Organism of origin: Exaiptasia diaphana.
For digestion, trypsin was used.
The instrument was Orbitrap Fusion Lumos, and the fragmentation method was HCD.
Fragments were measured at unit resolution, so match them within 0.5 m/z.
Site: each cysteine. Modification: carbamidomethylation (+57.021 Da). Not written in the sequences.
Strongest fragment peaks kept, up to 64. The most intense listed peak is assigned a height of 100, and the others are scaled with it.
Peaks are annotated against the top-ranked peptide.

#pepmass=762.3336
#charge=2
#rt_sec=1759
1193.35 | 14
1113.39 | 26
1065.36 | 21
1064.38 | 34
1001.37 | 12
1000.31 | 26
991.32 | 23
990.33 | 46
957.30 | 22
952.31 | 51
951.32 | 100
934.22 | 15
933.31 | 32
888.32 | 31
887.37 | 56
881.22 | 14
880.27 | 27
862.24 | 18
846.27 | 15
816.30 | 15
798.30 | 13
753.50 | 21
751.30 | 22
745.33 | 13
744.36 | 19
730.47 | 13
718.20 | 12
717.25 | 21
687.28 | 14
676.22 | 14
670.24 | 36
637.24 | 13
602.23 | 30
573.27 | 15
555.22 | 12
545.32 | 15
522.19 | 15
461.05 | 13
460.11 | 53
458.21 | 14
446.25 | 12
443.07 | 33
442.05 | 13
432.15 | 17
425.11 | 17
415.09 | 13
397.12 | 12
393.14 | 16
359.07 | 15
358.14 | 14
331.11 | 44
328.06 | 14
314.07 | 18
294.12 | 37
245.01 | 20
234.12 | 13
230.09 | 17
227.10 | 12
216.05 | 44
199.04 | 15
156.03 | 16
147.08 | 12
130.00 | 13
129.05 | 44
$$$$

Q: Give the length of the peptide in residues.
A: A total of 13 residues.

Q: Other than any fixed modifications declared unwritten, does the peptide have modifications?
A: Yes, record oxidation on M12.

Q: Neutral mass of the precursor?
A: Mass (neutral) 1522.653 Da, computed as (m/z − 1.00728) × 2.

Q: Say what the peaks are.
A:
* 147.08 = y1 +K
* 294.12 = y2 +M(ox)
* 393.14 = y3 +V
* 522.19 = y4 +E
* 637.24 = y5 +D
* 751.30 = y6 +N
* 880.27 = y7 +E
* 951.32 = y8 +A
* 1064.38 = y9 +I
* 1193.35 = y10 +E
* 216.05 = b2 +TN
* 331.11 = b3 +D
* 460.11 = b4 +E
* 573.27 = b5 +I
* 887.37 = b8 +AEN
* 129.05 = y1-H2O
* 199.04 = b2-NH3
* 314.07 = b3-NH3
* 442.05 = b4-H2O
* 443.07 = b4-NH3
* 555.22 = b5-H2O
* 1113.39 = b10-H2O
* 432.15 = a4
* 753.50 = p-H2O++
* 461.05 = b4 isotope
* 881.22 = y7 isotope
* 888.32 = b8 isotope
* 952.31 = y8 isotope
* 1065.36 = y9 isotope

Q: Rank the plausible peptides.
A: TNDEIAENDEVM(ox)K (prob. 0.99)

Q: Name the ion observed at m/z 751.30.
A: Peak m/z 751.30 -> y6: the last 6 residues (NDEVMK), charge 1+.